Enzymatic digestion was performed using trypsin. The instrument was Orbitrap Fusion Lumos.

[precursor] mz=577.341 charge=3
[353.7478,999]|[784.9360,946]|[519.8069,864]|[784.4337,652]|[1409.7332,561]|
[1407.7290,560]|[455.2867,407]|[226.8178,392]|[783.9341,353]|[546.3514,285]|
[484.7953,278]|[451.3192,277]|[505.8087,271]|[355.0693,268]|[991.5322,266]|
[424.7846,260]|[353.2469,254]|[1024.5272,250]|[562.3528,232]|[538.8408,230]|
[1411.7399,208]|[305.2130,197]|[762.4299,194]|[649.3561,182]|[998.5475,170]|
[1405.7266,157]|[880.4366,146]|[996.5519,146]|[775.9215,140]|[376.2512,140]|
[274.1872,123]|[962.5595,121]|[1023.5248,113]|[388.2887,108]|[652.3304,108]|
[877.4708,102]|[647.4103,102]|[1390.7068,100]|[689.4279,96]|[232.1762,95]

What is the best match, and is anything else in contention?
(+304.21)-ATGIDFDVRK(+304.21) [99%]

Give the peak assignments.
305.2130: whole tag
353.7478: y3++
376.2512: b1
451.3192: y1
484.7953: y5++
647.4103: b4
762.4299: b5
1024.5272: b7

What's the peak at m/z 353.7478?
You are looking at y3++ at m/z 353.7478, which corresponds to the last 3 residues (VRK), charge 2+.